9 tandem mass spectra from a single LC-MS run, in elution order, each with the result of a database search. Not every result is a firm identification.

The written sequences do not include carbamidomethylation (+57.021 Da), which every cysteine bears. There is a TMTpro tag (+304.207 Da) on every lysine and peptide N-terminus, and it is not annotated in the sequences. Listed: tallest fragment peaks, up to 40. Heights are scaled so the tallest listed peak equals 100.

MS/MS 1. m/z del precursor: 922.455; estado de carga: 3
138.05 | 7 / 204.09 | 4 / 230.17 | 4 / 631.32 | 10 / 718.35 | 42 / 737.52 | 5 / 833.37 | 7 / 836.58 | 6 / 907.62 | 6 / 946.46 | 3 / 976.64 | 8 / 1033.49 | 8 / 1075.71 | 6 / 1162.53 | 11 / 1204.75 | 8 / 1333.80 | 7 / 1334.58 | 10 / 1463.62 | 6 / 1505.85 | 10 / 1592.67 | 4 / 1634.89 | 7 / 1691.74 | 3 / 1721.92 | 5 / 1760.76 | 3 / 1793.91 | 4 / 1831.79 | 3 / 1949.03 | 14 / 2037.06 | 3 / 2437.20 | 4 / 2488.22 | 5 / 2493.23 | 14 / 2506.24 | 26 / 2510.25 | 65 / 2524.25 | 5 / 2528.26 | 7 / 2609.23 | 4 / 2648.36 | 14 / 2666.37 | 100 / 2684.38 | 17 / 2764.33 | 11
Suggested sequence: KVAS(+79.97)VEEGDESLDSPGSQSR
Certainty: firm
Modified residues: phosphorylation on S4 | Observed mass: 2764.343 Da | Order not fixed by the main ion series: G8-D9, P15-R20
Matched peaks: y6 = 631.32, y7 = 718.35, b1 = 737.52, y8 = 833.37, b2 = 836.58, b3 = 907.62, y9 = 946.46, b4-H3PO4 = 976.64, y10 = 1033.49, b5-H3PO4 = 1075.71, y11 = 1162.53, b6-H3PO4 = 1204.75, b7-H3PO4 = 1333.80, y13 = 1334.58, y14 = 1463.62, b9-H3PO4 = 1505.85, y15 = 1592.67, b10-H3PO4 = 1634.89, y16 = 1691.74, b11-H3PO4 = 1721.92, y17-H3PO4 = 1760.76, y18-H3PO4 = 1831.79, b14-H3PO4 = 2037.06

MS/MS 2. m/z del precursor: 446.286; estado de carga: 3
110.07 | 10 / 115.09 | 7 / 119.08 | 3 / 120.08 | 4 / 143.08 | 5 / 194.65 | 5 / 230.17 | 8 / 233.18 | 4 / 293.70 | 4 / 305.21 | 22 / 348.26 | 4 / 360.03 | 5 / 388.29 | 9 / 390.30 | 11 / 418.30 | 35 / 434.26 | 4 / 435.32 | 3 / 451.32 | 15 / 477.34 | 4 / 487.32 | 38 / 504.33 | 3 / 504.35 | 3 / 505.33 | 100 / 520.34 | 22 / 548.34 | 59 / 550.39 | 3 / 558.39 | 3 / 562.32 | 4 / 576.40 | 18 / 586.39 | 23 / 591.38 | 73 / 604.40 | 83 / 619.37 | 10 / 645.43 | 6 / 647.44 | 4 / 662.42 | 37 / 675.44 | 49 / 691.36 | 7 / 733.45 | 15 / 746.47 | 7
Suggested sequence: ISVAAAS(-18.01)K
Certainty: good
Modified residues: dehydration on S7 | Observed mass: 1335.836 Da | Order not fixed by the main ion series: none
Matched peaks: int AA-CO = 115.09, int AA = 143.08, intact tag = 305.21, a1 = 390.30, b1 = 418.30, y1 = 451.32, a2 = 477.34, b2-H2O = 487.32, b2 = 505.33, y2 = 520.34, a3 = 576.40, b3-H2O = 586.39, y3 = 591.38, b3 = 604.40, a4 = 647.44, y4 = 662.42, b4 = 675.44, y5 = 733.45, b5 = 746.47

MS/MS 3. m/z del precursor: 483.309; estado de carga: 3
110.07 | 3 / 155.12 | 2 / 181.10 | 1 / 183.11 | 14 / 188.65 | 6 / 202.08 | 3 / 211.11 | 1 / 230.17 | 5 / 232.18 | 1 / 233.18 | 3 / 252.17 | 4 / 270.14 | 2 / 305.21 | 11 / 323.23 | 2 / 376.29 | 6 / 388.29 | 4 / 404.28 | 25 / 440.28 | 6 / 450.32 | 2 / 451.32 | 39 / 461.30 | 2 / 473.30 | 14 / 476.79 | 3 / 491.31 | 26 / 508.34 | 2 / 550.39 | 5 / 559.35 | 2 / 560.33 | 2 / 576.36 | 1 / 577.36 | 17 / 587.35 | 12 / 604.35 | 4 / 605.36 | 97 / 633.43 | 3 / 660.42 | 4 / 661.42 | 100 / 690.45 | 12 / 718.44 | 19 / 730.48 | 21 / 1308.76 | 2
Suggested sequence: VSNLPT(-18.01)VK
Certainty: good
Modified residues: dehydration on T6 | Observed mass: 1446.905 Da | Order not fixed by the main ion series: none
Matched peaks: int T(-18.01)V-CO = 155.12, int PT(-18.01) = 181.10, int T(-18.01)V = 183.11, int SN = 202.08, intact tag = 305.21, a1 = 376.29, b1 = 404.28, y1 = 451.32, b2-H2O = 473.30, b2 = 491.31, y2 = 550.39, a3 = 577.36, b3-H2O = 587.35, b3 = 605.36, y3 = 633.43, a4 = 690.45, b4 = 718.44, y4 = 730.48

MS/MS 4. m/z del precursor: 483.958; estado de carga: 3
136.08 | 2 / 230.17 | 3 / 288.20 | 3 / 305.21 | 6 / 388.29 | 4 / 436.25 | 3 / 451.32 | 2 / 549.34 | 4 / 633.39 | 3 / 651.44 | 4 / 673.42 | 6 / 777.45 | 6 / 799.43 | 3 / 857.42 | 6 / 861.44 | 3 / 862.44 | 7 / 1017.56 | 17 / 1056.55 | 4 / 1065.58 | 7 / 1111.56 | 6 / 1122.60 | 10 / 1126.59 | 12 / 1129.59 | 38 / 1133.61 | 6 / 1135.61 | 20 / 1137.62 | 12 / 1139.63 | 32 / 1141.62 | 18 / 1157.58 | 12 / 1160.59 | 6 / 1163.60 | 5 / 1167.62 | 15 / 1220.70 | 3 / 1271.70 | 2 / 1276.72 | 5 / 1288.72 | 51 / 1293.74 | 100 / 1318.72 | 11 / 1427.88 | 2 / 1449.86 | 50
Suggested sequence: MLVELSK and a sodium ion in place of a proton (+21.982 Da), position not fixed by the fragments
Certainty: speculative
Observed mass: 1448.852 Da
Matched peaks: intact tag = 305.21, b1 = 436.25, y1 = 451.32, b2 = 549.34, y3 = 651.44, b4 = 799.43, precursor = 1449.86

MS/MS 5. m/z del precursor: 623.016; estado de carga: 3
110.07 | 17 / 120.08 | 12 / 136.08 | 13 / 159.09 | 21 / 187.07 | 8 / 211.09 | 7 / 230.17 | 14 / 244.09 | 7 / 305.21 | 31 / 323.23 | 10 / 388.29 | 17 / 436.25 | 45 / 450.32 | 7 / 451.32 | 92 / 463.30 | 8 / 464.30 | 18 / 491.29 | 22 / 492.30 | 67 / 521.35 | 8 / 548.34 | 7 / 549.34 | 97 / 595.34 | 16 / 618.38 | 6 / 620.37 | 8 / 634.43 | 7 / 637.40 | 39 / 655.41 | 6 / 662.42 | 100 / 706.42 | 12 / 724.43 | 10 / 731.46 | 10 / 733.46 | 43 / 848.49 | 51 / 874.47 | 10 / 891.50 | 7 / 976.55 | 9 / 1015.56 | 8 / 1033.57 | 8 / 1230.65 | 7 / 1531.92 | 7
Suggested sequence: MLLADQGQS(-18.01)WK
Certainty: good
Modified residues: dehydration on S9 | Observed mass: 1866.026 Da | Order not fixed by the main ion series: none
Matched peaks: imm. W = 159.09, int AD = 187.07, int DQ = 244.09, intact tag = 305.21, b1 = 436.25, y1 = 451.32, a2 = 521.35, b2 = 549.34, y2-NH3 = 620.37, a3 = 634.43, y2 = 637.40, b3 = 662.42, y3 = 706.42, b4 = 733.46, b5 = 848.49, y5-NH3 = 874.47, y5 = 891.50, b6 = 976.55, b7-H2O = 1015.56, b7 = 1033.57, b9 = 1230.65

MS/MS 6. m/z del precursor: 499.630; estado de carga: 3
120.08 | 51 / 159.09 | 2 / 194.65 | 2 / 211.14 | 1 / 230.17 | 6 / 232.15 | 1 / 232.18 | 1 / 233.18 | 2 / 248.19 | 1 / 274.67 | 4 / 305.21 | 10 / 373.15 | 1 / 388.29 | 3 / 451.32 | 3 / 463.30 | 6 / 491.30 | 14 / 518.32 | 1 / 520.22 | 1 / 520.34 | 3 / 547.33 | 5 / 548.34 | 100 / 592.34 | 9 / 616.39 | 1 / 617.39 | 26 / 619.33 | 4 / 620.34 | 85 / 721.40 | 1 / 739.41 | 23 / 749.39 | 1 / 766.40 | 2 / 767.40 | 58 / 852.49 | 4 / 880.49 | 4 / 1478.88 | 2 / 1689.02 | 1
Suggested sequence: WEFIPS(-18.01)K
Certainty: good
Modified residues: dehydration on S6 | Observed mass: 1495.868 Da | Order not fixed by the main ion series: none
Matched peaks: imm. F = 120.08, imm. W = 159.09, int IP = 211.14, intact tag = 305.21, y1 = 451.32, a1 = 463.30, b1 = 491.30, y2 = 520.34, a2 = 592.34, y3 = 617.39, b2 = 620.34, a3 = 739.41, b3-H2O = 749.39, b3 = 767.40, a4 = 852.49, b4 = 880.49

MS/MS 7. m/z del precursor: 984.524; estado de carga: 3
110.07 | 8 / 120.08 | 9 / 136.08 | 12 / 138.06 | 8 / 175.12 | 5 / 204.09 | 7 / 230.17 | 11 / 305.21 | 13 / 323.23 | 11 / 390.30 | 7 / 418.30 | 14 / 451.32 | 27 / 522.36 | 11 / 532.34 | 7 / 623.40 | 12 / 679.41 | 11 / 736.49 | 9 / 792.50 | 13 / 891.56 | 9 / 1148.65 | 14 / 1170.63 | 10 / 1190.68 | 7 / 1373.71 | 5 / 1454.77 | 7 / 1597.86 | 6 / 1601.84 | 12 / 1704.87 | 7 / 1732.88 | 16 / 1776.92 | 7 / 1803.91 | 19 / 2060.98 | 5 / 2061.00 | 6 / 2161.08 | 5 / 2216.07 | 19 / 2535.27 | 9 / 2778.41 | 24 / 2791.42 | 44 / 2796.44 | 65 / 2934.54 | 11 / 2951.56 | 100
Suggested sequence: no peptide assigned
Observed mass: 2950.550 Da

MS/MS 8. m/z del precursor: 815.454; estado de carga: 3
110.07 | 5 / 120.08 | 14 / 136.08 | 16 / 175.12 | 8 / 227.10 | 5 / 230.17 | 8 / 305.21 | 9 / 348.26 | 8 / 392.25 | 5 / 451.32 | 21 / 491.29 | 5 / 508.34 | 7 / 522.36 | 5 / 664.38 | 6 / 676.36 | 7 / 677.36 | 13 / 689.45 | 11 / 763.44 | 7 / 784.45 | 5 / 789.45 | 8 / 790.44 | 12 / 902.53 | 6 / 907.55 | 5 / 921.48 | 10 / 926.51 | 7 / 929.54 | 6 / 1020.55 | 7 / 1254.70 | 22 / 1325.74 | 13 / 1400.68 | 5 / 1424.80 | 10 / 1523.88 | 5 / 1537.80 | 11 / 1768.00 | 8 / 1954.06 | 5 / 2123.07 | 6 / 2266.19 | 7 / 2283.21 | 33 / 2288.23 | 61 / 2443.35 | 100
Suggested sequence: WADLMVVAPLDANTLGK with a sodium ion in place of a proton (+21.982 Da) (unlocalised)
Certainty: good
Observed mass: 2443.340 Da
Matched peaks: intact tag = 305.21, y1 = 451.32, b1 = 491.29, y2 = 508.34, b3 = 677.36, b4 = 790.44, y6 = 907.55, b5 = 921.48, b6 = 1020.55, y9 = 1254.70, y10 = 1325.74, y11 = 1424.80, y12 = 1523.88, b11 = 1537.80, y14 = 1768.00, y16 = 1954.06

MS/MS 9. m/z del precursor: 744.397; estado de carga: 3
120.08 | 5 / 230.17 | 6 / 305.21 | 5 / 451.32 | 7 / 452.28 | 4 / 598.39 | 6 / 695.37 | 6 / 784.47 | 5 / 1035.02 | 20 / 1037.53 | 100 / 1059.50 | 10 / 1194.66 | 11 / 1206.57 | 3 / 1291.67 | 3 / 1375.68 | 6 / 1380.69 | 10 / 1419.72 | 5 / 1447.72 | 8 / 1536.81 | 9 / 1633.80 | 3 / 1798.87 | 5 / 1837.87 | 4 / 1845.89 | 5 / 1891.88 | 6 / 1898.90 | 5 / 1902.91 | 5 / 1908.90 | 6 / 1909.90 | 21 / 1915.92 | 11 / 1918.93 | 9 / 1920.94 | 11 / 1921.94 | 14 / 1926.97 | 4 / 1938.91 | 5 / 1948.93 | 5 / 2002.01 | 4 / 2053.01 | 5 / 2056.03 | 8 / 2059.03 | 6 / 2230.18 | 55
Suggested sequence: FQDNLDFIQWFK + a sodium ion in place of a proton (+21.982 Da) (site open)
Certainty: good
Observed mass: 2230.169 Da
Matched peaks: imm. F = 120.08, intact tag = 305.21, y1 = 451.32, b1 = 452.28, y2 = 598.39, b3 = 695.37, y3 = 784.47, b6 = 1059.50, b7 = 1206.57, y7-H2O = 1291.67, a9 = 1419.72, b9 = 1447.72, y9 = 1536.81, b10 = 1633.80

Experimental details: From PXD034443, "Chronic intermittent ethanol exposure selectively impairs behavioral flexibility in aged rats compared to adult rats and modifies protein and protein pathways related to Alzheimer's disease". Organism(s): Rattus norvegicus. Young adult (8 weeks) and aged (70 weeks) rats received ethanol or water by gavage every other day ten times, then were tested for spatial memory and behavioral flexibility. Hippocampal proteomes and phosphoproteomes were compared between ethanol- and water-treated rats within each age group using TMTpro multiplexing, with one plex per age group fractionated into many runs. Digestion: trypsin. These spectra were measured on Q Exactive HF.